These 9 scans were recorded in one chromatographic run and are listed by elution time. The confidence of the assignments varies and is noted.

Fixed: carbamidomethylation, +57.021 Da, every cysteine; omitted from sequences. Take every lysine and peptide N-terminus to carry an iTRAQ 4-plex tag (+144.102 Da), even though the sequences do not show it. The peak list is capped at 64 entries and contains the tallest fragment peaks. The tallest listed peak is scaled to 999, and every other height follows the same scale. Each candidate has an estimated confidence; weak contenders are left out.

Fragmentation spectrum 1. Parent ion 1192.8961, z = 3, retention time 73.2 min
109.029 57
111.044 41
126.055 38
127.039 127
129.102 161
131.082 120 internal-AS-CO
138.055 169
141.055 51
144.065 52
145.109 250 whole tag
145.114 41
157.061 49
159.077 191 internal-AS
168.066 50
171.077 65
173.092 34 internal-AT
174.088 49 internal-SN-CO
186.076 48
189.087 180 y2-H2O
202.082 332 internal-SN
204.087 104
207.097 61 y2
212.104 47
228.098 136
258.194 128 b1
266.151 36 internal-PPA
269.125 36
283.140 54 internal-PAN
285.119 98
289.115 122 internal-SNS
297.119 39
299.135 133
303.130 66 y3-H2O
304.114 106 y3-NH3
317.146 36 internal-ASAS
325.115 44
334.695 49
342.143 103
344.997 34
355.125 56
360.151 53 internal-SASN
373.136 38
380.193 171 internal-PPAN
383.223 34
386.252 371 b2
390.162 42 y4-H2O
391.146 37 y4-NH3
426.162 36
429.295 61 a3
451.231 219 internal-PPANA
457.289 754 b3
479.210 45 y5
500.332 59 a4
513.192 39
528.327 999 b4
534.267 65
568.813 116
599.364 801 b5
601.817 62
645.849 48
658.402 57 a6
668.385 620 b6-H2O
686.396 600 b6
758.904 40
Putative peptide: IQAAASPPANATAASDTNAGDRGQTNNAASASASNST via the M+1 peak
Confidence in the match: possible
Alternative assignments: IQAAASPPANATAASDTNAGDRGQTN[Deamidated]NAASASASNST - unlikely; IQAAASPPANATAASDTNAGDRGQTNN[Deamidated]AASASASNST - unlikely
Precursor neutral mass: 3575.666 Da (M+1 peak)

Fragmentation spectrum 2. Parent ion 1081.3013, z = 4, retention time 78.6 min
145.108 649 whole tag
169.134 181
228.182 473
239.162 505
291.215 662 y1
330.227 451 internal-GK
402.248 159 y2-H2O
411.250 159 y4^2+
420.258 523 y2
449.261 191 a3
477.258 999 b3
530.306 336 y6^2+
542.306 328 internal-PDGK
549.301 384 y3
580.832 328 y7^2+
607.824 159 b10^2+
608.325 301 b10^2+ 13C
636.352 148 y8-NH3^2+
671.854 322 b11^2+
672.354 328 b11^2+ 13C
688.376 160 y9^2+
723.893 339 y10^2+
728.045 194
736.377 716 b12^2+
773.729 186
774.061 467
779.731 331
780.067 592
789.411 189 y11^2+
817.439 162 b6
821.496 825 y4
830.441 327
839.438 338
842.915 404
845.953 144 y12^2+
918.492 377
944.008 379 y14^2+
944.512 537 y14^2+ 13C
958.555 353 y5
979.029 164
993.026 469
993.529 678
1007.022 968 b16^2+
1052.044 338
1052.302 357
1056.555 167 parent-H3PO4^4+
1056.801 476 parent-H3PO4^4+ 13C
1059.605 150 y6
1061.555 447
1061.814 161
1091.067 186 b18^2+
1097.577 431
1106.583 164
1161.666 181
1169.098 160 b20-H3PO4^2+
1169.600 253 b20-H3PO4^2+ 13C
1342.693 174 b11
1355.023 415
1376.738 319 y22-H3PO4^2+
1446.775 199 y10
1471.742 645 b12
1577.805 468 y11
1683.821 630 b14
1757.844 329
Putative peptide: GFQPSRPTAQQEPDGKPASS[Phospho]PVIMASQTTHKEEK via the M+1 peak
Confidence in the match: probable
Modified residues: phosphorylation on S20; Bond coverage: 20 of 33; Precursor neutral mass: 4321.176 Da (M+1 peak)

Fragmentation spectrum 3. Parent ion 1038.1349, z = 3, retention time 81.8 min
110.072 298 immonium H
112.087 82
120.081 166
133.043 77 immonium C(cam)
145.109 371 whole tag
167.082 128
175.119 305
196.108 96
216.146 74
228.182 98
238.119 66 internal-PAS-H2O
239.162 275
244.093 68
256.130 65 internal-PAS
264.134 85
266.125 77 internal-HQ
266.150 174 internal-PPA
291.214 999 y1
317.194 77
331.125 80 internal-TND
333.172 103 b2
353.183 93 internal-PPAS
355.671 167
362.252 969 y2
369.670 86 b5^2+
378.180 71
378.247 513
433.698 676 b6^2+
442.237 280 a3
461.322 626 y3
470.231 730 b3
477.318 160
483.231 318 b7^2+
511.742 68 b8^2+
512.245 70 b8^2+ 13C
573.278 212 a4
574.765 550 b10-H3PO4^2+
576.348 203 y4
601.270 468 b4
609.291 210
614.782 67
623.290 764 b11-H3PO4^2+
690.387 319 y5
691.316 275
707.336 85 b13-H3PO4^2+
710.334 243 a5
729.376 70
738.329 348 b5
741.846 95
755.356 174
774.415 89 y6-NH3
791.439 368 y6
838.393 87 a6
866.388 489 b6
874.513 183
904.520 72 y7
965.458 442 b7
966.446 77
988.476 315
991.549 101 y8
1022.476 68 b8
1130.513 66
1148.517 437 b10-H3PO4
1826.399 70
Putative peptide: GMHMHQVGGS[Phospho]PPASSTSSCSLTNDVAK via the M+1 peak
Confidence in the match: confident
Modified residues: phosphorylation on S10; Bond coverage: 15 of 26; Precursor neutral mass: 3111.383 Da (M+1 peak)

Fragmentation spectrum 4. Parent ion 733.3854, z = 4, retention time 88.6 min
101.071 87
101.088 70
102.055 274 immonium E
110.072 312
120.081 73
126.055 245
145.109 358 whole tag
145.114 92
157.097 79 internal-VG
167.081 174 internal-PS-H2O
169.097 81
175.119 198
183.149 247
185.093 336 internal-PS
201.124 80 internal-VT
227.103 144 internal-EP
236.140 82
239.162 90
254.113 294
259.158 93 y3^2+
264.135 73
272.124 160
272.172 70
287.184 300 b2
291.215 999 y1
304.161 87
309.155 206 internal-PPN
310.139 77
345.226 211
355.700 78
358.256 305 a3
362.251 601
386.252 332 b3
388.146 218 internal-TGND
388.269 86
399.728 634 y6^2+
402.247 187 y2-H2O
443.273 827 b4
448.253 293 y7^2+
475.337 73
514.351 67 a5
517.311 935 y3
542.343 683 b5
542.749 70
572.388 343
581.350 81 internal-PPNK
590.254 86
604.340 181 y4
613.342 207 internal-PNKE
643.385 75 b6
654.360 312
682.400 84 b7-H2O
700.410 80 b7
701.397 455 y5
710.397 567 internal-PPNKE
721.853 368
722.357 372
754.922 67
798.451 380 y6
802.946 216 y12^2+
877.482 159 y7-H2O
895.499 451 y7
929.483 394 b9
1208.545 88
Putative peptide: AAVGVTGNDITT[Phospho]PPNKEPPPSPEK via the M+2 peak
Confidence in the match: likely
Alternative assignments: AAVGVTGNDIT[Phospho]TPPNKEPPPSPEK via the M+2 peak - unlikely
Precursor neutral mass: 2929.512 Da (M+2 peak)

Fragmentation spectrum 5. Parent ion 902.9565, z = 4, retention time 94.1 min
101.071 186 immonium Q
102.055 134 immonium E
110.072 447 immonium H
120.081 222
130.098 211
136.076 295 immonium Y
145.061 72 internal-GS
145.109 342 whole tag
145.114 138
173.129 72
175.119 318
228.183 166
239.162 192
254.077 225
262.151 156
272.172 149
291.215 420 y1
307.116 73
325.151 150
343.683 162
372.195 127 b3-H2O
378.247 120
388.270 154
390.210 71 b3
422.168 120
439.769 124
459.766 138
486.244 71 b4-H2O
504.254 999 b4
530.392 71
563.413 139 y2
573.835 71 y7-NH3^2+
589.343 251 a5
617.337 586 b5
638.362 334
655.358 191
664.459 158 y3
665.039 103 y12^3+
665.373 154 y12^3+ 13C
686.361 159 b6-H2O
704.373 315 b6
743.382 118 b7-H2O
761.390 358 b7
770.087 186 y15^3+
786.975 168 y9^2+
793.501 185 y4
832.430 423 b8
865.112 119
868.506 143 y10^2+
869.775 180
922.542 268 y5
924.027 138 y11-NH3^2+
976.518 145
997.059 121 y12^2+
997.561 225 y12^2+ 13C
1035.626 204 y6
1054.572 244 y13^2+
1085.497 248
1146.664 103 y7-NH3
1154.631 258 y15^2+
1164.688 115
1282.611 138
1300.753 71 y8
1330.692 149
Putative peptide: TGSNISGASS[Phospho]DVSLDEQYKHQLEETKK via the M+1 peak
Confidence in the match: possible
Alternative assignments: TGSNISGAS[Phospho]SDVSLDEQYKHQLEETKK via the M+1 peak - unlikely; TGSNISGASSDVS[Phospho]LDEQYKHQLEETKK via the M+1 peak - unlikely
Precursor neutral mass: 3607.797 Da (M+1 peak)

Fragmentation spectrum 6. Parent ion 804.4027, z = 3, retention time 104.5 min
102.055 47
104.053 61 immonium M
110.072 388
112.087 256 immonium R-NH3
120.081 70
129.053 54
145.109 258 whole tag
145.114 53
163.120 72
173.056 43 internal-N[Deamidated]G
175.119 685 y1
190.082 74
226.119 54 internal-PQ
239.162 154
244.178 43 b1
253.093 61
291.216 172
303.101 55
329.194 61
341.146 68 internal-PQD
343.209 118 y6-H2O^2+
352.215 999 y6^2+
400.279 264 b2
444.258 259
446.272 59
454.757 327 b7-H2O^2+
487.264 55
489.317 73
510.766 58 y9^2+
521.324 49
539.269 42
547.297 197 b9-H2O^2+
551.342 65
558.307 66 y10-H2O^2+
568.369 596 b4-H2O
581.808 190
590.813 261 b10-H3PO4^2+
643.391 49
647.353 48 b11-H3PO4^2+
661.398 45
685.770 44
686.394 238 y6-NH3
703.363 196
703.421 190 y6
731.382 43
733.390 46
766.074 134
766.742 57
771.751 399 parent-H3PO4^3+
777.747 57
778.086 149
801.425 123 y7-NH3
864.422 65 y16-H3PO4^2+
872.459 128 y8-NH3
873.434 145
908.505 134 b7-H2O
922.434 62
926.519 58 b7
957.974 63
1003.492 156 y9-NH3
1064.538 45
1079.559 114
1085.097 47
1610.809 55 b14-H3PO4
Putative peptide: VRVSPQDANS[Phospho]LMAN[Deamidated]GTLTRR
Confidence in the match: likely
Precursor neutral mass: 2410.186 Da

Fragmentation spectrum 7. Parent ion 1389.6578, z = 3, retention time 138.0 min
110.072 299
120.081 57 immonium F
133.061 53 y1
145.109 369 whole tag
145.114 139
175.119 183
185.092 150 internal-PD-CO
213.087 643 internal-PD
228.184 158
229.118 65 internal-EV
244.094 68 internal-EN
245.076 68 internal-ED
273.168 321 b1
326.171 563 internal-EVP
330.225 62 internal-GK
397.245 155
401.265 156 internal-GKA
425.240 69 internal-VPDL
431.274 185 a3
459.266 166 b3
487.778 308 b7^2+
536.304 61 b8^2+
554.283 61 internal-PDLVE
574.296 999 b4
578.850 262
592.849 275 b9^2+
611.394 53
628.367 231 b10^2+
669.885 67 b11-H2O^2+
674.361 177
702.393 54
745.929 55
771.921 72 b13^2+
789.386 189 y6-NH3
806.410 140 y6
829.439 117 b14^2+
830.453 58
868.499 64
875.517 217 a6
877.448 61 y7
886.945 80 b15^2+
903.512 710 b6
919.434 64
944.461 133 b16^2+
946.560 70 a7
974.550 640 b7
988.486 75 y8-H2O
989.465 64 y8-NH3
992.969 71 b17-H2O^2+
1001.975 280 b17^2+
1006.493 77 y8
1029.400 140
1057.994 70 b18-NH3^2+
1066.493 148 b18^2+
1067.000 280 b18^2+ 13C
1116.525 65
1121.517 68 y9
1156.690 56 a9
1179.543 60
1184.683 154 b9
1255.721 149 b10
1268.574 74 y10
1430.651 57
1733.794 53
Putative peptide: QSVDGKAPLATGEDDDDEVPDLVENFDEASKNEAN via the M+1 peak
Confidence in the match: likely
Alternative assignments: QSVDGKAPLATGEDDDDEVPDLVEN[Deamidated]FDEASKNEAN - unlikely
Precursor neutral mass: 4165.952 Da (M+1 peak)

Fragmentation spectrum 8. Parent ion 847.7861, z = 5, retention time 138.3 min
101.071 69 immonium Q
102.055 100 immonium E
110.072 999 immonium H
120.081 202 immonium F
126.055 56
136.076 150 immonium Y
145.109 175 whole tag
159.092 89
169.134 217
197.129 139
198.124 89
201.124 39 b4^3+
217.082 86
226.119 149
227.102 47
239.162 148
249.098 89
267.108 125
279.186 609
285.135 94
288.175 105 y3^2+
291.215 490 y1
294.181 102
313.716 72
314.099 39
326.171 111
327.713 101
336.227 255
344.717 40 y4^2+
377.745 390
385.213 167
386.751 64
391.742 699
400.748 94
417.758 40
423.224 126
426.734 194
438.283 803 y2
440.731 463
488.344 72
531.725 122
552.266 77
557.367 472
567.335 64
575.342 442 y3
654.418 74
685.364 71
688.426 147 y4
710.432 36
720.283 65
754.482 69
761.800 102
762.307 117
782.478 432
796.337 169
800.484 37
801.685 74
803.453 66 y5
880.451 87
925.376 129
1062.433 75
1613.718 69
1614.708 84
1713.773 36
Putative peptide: RGRSPQPPAEEDEDDFDDT[Phospho]LVAIDTYNCDLHFK via the M+1 peak
Confidence in the match: unlikely
Alternative assignments: RGRSPQPPAEEDEDDFDDTLVAIDT[Phospho]YNCDLHFK via the M+1 peak - unlikely; RGRS[Phospho]PQPPAEEDEDDFDDTLVAIDTYNCDLHFK via the M+1 peak - unlikely
Precursor neutral mass: 4233.894 Da (M+1 peak)

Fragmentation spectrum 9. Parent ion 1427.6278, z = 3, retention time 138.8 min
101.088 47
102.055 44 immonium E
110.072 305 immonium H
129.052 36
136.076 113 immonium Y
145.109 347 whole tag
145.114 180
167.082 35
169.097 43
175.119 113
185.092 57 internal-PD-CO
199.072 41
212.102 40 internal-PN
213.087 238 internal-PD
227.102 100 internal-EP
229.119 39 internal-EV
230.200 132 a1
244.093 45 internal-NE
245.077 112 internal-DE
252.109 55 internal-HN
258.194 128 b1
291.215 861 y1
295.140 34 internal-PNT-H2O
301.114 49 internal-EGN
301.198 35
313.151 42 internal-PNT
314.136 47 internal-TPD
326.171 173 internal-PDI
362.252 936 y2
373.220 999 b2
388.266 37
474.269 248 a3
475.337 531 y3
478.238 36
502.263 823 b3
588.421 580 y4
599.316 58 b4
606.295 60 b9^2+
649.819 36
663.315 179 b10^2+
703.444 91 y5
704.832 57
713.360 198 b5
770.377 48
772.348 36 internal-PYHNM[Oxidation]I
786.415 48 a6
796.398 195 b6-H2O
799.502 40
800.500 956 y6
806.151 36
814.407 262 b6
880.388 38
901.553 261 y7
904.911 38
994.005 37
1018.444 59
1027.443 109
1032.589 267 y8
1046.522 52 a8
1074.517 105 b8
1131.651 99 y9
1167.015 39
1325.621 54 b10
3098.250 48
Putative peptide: IDEPNTPYHNM[Oxidation]IGDDEDAYSDS[Phospho]EGNEVMTPDILAK via the M+1 peak
Confidence in the match: possible
Alternative assignments: IDEPNTPYHNM[Oxidation]IGDDEDAYS[Phospho]DSEGNEVMTPDILAK via the M+1 peak - possible; IDEPNTPYHNM[Oxidation]IGDDEDAY[Phospho]SDSEGNEVMTPDILAK via the M+1 peak - unlikely
Precursor neutral mass: 4279.862 Da (M+1 peak)

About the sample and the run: The sample analysed here came from Mus musculus. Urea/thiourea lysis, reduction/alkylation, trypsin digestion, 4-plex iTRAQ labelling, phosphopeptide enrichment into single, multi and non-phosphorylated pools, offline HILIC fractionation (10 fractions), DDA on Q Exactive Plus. The sample: material: primary astrocytes; extract: singly phosphorylated peptides; fraction: 2. Cleavage enzyme: trypsin.